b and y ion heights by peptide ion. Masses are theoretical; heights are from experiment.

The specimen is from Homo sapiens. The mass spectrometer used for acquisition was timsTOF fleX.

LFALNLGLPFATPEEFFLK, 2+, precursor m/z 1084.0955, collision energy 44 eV
332.197 49 b3
407.265 84 y3
445.281 61 b4
554.334 42 y4
559.324 34 b5
672.408 43 b6
683.376 28 y5
729.429 67 b7
812.419 47 y6
842.513 100 b8
909.472 64 y7
939.566 32 b9
1010.519 62 y8
1081.556 44 y9
1086.635 11 b10
1157.672 52 b11
1228.625 50 y10
1258.719 37 b12
1325.678 53 y11
1495.783 36 y13
1608.867 24 y14

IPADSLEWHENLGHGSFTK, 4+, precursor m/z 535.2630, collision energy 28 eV
395.229 28 y3
539.282 100 y5
545.270 63 y10++
613.799 71 y11++
706.839 71 y12++
771.360 49 y13++
871.418 40 y15++
928.932 93 y16++
960.490 18 y9
964.450 63 y17++
1089.532 43 y10

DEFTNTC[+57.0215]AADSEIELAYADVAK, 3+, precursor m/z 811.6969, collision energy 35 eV
425.737 69 y8++
432.245 28 y4
493.193 44 b4
666.346 35 y6
708.284 21 b6
737.383 51 y7
850.467 32 y8
979.509 57 y9
1021.473 100 y19++
1212.447 47 b11

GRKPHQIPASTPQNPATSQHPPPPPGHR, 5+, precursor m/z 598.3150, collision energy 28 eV
282.156 26 y5++
312.178 27 y2
330.682 27 y6++
342.225 6 b3
409.243 36 b7++
427.735 41 y8++
493.288 69 b9++
496.265 100 y9++
536.804 48 b10++
560.294 37 y10++
563.305 27 y5
576.336 23 b5
587.328 100 b11++
654.334 34 y12++
660.358 14 y6
689.852 45 y13++
699.884 43 b13++
738.379 88 y14++
756.905 39 b14++
757.410 59 y7
795.400 92 y15++
817.479 41 b7
854.463 5 y8
859.430 41 y16++
907.956 61 y17++

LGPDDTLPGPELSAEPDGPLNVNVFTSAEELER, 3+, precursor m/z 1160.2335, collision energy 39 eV
383.193 35 b4
417.246 27 y3
546.288 61 y4
599.267 44 b6
675.331 27 y5
712.351 80 b7
746.368 33 y6
809.404 37 b8
833.400 39 y7
866.425 59 b9
887.952 49 y16++
934.448 26 y8
993.992 100 y18++
1058.513 37 y19++
1081.516 47 y9
1092.521 50 b11
1094.032 35 y20++
1137.548 51 y21++
1180.584 49 y10
1205.605 42 b12
1292.637 37 b13
1294.627 31 y11
1335.648 46 y25++
1363.674 7 b14
1384.175 45 y26++
1393.696 18 y12
1492.717 6 b15

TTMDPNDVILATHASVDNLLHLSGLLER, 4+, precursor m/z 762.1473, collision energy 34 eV
449.170 63 b4
462.767 57 y8++
519.309 39 y9++
632.872 44 y11++
674.383 37 y6
787.467 42 y7
818.954 46 y15++
924.526 36 y8
938.008 100 y17++
973.526 53 y18++
1030.068 70 y19++
1037.610 33 y9
1086.610 60 y20++
1136.145 36 y21++
1356.719 26 y25++